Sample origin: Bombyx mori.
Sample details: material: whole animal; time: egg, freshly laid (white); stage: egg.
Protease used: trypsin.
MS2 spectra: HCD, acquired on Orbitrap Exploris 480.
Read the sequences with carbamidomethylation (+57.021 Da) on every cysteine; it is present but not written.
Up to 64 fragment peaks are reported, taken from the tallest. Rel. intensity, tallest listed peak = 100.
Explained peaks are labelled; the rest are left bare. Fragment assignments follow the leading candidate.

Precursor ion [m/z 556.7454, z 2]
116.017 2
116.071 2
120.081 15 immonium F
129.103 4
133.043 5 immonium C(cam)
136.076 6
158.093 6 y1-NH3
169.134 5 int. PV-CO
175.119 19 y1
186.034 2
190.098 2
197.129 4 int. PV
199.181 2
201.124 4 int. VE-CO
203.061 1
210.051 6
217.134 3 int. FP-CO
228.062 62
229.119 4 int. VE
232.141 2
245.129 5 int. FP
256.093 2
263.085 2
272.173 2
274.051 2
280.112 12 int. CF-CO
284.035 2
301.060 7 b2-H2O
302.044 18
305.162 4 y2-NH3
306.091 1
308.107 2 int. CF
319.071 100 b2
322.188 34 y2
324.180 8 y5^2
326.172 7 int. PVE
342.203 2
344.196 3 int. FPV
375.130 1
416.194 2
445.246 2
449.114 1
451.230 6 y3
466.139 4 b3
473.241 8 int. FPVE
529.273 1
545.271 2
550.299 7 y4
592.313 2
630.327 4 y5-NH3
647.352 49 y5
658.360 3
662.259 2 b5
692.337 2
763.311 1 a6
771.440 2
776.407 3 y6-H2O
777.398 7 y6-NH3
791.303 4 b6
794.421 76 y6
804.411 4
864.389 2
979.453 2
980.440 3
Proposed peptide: [+43.0058]-DCFPVEFR
Probability: 70%
Alternative assignments: anything else (confidence 30%)
Measured neutral mass: 1111.476 Da